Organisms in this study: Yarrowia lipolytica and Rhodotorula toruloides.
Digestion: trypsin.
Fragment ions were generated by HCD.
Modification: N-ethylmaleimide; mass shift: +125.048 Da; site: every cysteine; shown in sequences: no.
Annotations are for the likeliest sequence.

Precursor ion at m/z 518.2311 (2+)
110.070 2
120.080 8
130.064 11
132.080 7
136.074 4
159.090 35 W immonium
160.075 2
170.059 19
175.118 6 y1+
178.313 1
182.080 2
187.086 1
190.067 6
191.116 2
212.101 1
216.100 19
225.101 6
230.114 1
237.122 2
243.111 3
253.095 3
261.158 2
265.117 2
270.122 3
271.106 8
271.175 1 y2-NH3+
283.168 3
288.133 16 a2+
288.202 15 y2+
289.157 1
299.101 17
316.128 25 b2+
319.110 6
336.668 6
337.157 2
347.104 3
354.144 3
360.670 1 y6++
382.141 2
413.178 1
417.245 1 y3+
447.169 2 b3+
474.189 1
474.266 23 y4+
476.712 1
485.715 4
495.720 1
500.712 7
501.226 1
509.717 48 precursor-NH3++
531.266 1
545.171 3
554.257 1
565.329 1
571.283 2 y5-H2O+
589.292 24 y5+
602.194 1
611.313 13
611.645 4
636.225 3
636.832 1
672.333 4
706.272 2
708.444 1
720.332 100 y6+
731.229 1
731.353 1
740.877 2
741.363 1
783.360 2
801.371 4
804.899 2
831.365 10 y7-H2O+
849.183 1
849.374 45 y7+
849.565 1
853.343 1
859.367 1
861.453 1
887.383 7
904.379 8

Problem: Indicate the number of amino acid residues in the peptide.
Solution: It contains 8 residues.

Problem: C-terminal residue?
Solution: R, that is, arginine.

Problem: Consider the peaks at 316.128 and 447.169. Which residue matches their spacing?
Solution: The interval measures 131.041 and matches methionine (M), residue mass 131.040.

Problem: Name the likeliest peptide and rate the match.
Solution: {"WEMDGELR": "firm"}

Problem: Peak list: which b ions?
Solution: b2 and b3.

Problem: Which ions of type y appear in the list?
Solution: y1, y2, y3, y4, y5, y6 and y7.